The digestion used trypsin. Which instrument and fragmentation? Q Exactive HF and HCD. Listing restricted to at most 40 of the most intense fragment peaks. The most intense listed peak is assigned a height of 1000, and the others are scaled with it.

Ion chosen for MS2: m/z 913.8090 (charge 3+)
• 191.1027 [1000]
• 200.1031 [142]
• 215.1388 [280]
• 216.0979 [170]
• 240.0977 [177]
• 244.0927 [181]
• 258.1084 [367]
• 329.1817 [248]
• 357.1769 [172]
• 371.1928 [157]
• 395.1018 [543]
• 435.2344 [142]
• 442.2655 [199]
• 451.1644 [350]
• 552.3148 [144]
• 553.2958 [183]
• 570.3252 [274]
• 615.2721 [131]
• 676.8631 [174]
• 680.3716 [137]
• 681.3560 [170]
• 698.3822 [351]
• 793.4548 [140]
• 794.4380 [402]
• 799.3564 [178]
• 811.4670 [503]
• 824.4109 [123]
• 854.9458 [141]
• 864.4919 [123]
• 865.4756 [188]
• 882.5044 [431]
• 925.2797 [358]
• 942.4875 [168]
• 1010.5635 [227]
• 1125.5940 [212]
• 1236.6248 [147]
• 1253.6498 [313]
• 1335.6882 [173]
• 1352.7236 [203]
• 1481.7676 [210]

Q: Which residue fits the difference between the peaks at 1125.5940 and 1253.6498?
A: A gap of 128.0558 fits glutamine (Q), residue mass 128.0586.

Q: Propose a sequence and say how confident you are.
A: QSLLQQLAQDQVEQVANTAQELLTA
Posterior probability: 99%

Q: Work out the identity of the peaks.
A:
ion	m/z
y2	191.10
internal-AQ	200.10
internal-LT	215.14
b2	216.10
internal-EQ-H2O	240.10
internal-QD	244.09
internal-EQ	258.11
b3	329.18
internal-QVE	357.18
internal-QEL	371.19
b4	442.27
b5-H2O	552.31
b5-NH3	553.30
b5	570.33
b6-H2O	680.37
b6-NH3	681.36
b6	698.38
b7-H2O	793.45
b7-NH3	794.44
b7	811.47
b8-H2O	864.49
b8-NH3	865.48
b8	882.50
y9-H2O	942.49
b9	1010.56
b10	1125.59
b11-NH3	1236.62
b11	1253.65
b12-NH3	1335.69
b12	1352.72
b13	1481.77